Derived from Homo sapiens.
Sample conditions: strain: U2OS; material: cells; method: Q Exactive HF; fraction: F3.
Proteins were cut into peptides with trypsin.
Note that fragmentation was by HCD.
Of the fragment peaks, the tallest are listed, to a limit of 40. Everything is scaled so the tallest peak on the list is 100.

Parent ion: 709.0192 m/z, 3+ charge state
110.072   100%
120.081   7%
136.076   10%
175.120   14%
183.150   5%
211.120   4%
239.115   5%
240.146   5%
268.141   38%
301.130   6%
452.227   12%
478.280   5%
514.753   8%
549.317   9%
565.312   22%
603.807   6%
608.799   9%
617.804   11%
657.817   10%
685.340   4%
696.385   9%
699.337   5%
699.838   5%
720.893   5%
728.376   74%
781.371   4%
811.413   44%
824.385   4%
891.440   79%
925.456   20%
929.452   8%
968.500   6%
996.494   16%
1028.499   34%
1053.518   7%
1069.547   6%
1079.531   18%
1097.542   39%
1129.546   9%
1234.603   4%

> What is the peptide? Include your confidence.
- (pyro)-QRPIAFDNATHYYLYNR (confidence 99%)

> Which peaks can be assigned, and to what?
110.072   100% [H immonium]
120.081   7% [F immonium]
136.076   10% [Y immonium]
175.120   14% [y1]
183.150   5% [?]
211.120   4% [int(TH-CO)]
239.115   5% [int(TH)]
240.146   5% [a2]
268.141   38% [b2]
301.130   6% [int(HY)]
452.227   12% [y3]
478.280   5% [b4]
514.753   8% [y7 2+]
549.317   9% [b5]
565.312   22% [y4]
603.807   6% [?]
608.799   9% [b11-H2O 2+]
617.804   11% [b11 2+]
657.817   10% [y10 2+]
685.340   4% [?]
696.385   9% [b6]
699.337   5% [b12 2+]
699.838   5% [b12 2+ M+1]
720.893   5% [?]
728.376   74% [y5]
781.371   4% [?]
811.413   44% [b7]
824.385   4% [y13 2+]
891.440   79% [y6]
925.456   20% [b8]
929.452   8% [y15 2+]
968.500   6% [a9]
996.494   16% [b9]
1028.499   34% [y7]
1053.518   7% [?]
1069.547   6% [a10]
1079.531   18% [b10-H2O]
1097.542   39% [b10]
1129.546   9% [y8]
1234.603   4% [b11]